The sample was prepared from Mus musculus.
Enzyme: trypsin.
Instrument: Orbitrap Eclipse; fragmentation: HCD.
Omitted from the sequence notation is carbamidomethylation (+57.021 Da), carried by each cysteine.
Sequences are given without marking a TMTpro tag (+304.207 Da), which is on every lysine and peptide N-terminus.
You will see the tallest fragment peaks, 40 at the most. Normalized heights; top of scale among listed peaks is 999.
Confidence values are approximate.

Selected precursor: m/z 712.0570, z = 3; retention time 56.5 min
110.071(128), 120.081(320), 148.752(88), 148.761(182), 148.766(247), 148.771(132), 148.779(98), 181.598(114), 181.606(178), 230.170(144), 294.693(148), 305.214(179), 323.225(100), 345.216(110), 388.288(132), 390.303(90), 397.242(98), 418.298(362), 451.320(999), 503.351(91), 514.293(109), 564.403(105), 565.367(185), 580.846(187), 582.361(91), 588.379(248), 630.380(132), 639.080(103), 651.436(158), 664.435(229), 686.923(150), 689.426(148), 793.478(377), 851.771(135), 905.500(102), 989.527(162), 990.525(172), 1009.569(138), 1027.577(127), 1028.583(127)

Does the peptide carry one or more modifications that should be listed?
No.

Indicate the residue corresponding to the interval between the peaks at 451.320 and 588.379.
Here the gap is 137.059, a match for histidine (H) with its residue mass of 137.059.

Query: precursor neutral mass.
It comes to 2133.149 Da, via (m/z − 1.00728) × 3.

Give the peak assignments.
451.32 [y1 +K] | 588.38 [y2 +H] | 294.69 [y2(2+)] | 689.43 [y3 +T] | 345.22 [y3(2+)] | 905.50 [y5 +SE] | 418.30 [b1 +I] | 565.37 [b2 +F] | 664.44 [b3 +V] | 793.48 [b4 +E] | 1027.58 [b6 +FS] | 1009.57 [b6-H2O] | 390.30 [a1] | 110.07 [imm. H] | 120.08 [imm. F] | 305.21 [tag ion] | 1028.58 [b6 13C]

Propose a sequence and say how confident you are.
#1 IFVEFSMASETHK | 99%

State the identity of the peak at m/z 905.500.
The ion y5 accounts for m/z 905.500: the last 5 residues (SETHK), charge 1+.

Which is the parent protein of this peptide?
Poly(U)-binding-splicing factor PUF60 (Puf60, Q3UEB3), residues 520 to 532.

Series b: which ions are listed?
b1, b2, b3, b4 and b6.